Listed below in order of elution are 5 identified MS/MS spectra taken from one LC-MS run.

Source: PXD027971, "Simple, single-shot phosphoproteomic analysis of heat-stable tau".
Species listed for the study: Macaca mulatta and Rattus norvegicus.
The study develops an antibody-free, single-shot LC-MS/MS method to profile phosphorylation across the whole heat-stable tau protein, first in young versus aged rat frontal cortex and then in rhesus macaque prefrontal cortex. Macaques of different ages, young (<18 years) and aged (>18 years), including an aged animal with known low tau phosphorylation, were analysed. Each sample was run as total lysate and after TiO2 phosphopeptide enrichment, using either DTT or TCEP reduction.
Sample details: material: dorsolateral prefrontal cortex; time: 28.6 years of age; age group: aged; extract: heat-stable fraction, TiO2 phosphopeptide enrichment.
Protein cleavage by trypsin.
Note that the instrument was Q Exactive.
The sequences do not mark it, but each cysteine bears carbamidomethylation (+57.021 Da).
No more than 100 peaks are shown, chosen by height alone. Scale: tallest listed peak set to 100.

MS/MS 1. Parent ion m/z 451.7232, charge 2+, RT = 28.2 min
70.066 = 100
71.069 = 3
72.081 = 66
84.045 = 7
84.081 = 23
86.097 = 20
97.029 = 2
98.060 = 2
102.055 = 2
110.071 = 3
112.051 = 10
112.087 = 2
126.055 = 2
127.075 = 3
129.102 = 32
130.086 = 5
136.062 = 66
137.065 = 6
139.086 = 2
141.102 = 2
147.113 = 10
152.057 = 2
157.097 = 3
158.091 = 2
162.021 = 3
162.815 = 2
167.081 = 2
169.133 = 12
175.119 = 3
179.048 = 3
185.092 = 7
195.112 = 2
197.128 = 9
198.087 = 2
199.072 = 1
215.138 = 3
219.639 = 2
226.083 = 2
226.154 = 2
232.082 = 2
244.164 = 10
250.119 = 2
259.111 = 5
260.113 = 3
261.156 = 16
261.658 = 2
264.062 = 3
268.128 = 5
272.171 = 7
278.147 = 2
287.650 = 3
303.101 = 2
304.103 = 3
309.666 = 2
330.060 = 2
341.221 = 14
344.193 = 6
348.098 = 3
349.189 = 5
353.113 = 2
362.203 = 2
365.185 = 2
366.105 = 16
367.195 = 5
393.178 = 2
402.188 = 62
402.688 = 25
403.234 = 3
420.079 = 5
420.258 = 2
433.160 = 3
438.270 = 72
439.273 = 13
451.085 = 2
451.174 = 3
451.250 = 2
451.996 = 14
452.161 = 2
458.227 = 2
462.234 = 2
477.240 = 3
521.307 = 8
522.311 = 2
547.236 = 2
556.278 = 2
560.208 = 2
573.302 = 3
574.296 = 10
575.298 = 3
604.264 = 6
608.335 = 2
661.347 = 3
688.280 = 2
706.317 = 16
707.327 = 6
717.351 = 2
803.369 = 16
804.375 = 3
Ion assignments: 147.113: y1 +K, 244.164: y2 +P, 341.221: y3 +P, 438.270: y4 +P, 219.639: y4++, 706.317: y6 +ST[Phospho], 803.369: y7 +P, 402.188: y7++, 197.128: b2 +VP, 129.102: y1-H2O, 130.086: y1-NH3, 226.154: y2-H2O, 420.258: y4-H2O, 521.307: y5-H3PO4, 261.156: y5-H3PO4++, 608.335: y6-H3PO4, 393.178: y7-H2O++, 367.195: b4-H3PO4, 169.133: a2, 157.097: int(PS-CO), 167.081: int(PS-H2O), 185.092: int(PS), 195.112: int(PP), 348.098: int(PST[Phospho]-H2O), 366.105: int(PST[Phospho]), 560.208: int(PST[Phospho]PP), 70.066: Imm-P, 72.081: Imm-V, 84.081: Imm-K-NH3, 71.069: Imm-P M+1, 261.658: y5-H3PO4++ M+1, 402.688: y7++ M+1, 439.273: y4 M+1, 522.311: y5-H3PO4 M+1, 804.375: y7 M+1
Proposed sequence: VPST[Phospho]PPPK
Reliability: 0.90
Other candidates: VPS[Phospho]TPPPK (0.10)
Too few site-determining ions to place the modification firmly.

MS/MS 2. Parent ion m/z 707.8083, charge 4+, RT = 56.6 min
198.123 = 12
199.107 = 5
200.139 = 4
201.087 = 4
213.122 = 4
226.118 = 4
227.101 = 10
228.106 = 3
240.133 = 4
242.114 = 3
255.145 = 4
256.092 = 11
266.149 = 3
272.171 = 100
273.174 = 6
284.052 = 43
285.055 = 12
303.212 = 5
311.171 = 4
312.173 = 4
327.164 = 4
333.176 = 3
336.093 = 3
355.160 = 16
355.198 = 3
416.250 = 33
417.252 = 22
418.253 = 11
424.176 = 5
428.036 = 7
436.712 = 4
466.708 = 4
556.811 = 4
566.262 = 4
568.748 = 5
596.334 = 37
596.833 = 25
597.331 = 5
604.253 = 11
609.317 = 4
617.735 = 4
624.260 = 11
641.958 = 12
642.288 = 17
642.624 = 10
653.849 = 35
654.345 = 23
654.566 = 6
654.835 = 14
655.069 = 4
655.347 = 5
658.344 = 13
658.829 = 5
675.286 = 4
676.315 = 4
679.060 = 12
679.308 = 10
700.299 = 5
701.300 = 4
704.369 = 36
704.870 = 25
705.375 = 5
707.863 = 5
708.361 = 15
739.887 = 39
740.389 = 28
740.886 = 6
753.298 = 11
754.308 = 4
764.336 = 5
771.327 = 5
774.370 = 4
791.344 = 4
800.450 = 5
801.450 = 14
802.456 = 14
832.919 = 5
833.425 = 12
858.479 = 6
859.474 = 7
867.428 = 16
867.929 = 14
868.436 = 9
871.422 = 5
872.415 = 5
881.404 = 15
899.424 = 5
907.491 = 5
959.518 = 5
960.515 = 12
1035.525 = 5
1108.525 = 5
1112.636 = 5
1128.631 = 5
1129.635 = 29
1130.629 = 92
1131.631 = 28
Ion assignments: 272.171: y2 +PR, 907.491: y8, 355.198: y9+++ +R, 596.334: y11++ +GA, 653.849: y12++ +D, 704.369: y13++ +T, 739.887: y14++ +A, 832.919: y16++ +GE, 255.145: y2-NH3, 867.428: y17-H3PO4++, 273.174: y2 M+1, 596.833: y11++ M+1, 597.331: y11++ M+2, 654.345: y12++ M+1, 704.870: y13++ M+1, 705.375: y13++ M+2, 740.389: y14++ M+1, 740.886: y14++ M+2, 867.929: y17-H3PO4++ M+1, 868.436: y17-H3PO4++ M+2
Proposed sequence: EDS[Phospho]KEAEKS[Phospho]GEATDGARPQALPEPR
Reliability: 0.90
Other candidates: none

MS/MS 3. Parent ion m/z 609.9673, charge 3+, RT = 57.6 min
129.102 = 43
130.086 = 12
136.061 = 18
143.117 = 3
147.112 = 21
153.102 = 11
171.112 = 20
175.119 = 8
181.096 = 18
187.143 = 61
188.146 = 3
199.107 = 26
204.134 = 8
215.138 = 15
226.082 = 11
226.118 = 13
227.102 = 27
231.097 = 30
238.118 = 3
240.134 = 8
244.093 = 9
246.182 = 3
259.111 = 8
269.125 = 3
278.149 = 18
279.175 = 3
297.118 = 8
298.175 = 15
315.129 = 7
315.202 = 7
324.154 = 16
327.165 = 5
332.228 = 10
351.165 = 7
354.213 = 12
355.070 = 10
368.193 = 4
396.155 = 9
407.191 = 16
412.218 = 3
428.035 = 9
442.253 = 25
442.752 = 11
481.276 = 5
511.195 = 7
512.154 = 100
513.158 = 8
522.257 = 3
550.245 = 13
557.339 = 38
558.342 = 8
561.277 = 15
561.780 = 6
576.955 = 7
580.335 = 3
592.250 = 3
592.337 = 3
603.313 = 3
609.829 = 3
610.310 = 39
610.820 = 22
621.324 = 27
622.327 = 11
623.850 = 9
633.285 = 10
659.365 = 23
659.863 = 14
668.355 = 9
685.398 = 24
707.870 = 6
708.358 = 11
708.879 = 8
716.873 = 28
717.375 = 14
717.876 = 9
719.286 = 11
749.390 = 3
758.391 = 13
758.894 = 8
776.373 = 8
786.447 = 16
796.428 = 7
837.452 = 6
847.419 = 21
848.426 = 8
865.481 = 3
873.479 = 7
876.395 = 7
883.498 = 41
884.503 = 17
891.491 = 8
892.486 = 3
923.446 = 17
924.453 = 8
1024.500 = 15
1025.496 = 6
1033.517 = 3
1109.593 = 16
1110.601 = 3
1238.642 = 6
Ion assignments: 147.112: y1 +K, 204.134: y2 +G, 332.228: y3 +K, 557.339: y5 +PQ, 279.175: y5++, 685.398: y7 +GA, 786.447: y8 +T, 883.498: y9 +P, 442.253: y9++, 1109.593: y11 +PE, 1238.642: y12 +E, 668.355: y13++ +P, 716.873: y14++ +P, 215.138: b2 +TI, 396.155: b3 +T[Phospho], 129.102: y1-H2O, 130.086: y1-NH3, 315.202: y3-NH3, 865.481: y9-H2O, 707.870: y14-H2O++, 708.358: y14-NH3++, 758.391: y15-H3PO4++, 298.175: b3-H3PO4, 621.324: b6-H3PO4, 847.419: b8-H3PO4, 187.143: a2, 226.118: int(GAP), 324.154: int(PPE), 327.165: int(PTGA), 354.213: int(PQK), 188.146: a2 M+1, 442.752: y9++ M+1, 558.342: y5 M+1, 622.327: b6-H3PO4 M+1, 717.375: y14++ M+1, 717.876: y14++ M+2, 758.894: y15-H3PO4++ M+1, 848.426: b8-H3PO4 M+1, 884.503: y9 M+1, 1110.601: y11 M+1
Proposed sequence: TIT[Phospho]PPEPEPTGAPQKGK
Reliability: 0.99
Other candidates: none

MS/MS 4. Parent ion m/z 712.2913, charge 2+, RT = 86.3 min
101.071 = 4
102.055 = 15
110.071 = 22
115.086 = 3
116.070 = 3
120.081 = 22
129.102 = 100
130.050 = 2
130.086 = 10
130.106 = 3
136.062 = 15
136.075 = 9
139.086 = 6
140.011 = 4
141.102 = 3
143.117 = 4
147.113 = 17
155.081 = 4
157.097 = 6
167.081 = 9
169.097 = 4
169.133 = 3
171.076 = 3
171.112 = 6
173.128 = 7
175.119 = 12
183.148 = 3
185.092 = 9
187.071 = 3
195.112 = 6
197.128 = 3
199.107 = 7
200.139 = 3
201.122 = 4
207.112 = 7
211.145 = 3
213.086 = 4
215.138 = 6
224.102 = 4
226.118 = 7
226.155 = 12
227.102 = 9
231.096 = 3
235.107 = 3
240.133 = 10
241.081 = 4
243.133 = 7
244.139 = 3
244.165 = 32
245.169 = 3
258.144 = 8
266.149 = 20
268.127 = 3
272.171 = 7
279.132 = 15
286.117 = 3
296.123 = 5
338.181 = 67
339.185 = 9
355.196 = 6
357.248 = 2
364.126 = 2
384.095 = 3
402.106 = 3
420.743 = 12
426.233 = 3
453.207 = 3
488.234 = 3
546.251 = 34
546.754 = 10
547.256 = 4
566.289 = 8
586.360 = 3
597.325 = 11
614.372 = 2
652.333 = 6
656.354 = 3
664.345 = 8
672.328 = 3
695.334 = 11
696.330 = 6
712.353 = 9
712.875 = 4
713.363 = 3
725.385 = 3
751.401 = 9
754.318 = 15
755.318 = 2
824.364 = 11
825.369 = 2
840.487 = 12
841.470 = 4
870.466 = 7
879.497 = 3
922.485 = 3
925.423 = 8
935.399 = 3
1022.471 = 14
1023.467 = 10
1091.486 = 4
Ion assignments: 175.119: y1 +R, 338.181: y2 +Y, 453.207: y3 +D, 566.289: y4 +L, 695.334: y5 +E, 824.364: y6 +E, 925.423: y7 +T, 1022.471: y8 +P, 235.107: b2 +FS, 402.106: b3 +S[Phospho], 1091.486: y9-H3PO4, 546.251: y9-H3PO4++, 384.095: b3-H2O, 207.112: a2, 102.055: Imm-E, 120.081: Imm-F, 136.075: Imm-Y, 339.185: y2 M+1, 546.754: y9-H3PO4++ M+1, 547.256: y9-H3PO4++ M+2, 825.369: y6 M+1, 1023.467: y8 M+1
Proposed sequence: FSS[Phospho]PTEELDYR
Reliability: 0.99
Other candidates: none

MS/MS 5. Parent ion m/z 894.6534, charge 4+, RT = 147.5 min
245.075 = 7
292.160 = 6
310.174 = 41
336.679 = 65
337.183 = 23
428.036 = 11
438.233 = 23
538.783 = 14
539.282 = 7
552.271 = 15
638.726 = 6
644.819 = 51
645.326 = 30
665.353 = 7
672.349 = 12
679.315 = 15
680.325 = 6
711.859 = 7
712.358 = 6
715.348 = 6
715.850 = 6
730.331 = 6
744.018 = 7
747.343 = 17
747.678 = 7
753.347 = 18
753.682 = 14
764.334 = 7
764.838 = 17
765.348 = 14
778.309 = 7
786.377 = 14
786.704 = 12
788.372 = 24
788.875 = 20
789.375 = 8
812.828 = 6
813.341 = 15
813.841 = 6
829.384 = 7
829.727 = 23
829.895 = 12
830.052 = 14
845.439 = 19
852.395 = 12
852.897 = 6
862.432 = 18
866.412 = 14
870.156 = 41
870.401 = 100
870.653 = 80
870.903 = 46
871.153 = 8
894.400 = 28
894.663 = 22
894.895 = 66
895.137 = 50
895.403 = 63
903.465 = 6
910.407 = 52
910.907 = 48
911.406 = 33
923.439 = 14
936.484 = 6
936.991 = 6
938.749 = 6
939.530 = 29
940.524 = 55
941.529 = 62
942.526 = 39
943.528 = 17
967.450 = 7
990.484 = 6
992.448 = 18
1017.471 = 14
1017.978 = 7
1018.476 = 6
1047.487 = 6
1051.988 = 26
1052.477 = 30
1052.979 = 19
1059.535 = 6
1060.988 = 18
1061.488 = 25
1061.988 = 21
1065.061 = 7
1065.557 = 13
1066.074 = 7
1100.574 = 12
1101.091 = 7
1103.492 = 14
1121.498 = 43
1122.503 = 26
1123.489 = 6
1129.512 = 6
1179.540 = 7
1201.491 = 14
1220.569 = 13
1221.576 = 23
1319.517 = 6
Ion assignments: 310.174: y2 +YK, 438.233: y4 +GA, 552.271: y5 +N, 665.353: y6 +L, 923.439: y8 +EE, 672.349: b5, 336.679: b5++, 538.783: b8++ +IQY, 644.819: b10++ +PD, 788.372: b13++ +ATD, 910.407: b15++ +ED, 1017.471: b17++ +IT, 1060.988: b18++ +S, 1129.512: b19++ +H, 753.347: b19+++, 786.377: b20+++ +V, 829.384: b21+++ +E, 292.160: y2-H2O, 992.448: y9-H3PO4, 1121.498: y10-H3PO4, 1220.569: y11-H3PO4, 679.315: y12-H3PO4++, 813.341: y14-H2O++, 829.895: y15-H3PO4++, 1059.535: b8-NH3, 1051.988: b18-H2O++, 870.156: parent-H3PO4++++, 245.075: int(DE), 337.183: b5++ M+1, 539.282: b8++ M+1, 645.326: b10++ M+1, 753.682: b19+++ M+1, 788.875: b13++ M+1, 789.375: b13++ M+2, 813.841: y14-H2O++ M+1, 870.401: parent-H3PO4++++ M+1, 870.653: parent-H3PO4++++ M+2, 870.903: parent-H3PO4++++ M+3, 910.907: b15++ M+1, 911.406: b15++ M+2, 1017.978: b17++ M+1, 1018.476: b17++ M+2, 1061.488: b18++ M+1, 1061.988: b18++ M+2, 1122.503: y10-H3PO4 M+1
Proposed sequence: FRRPDIQYPDATDEDITSHVES[Phospho]EELNGAYK
Reliability: 0.99
Other candidates: none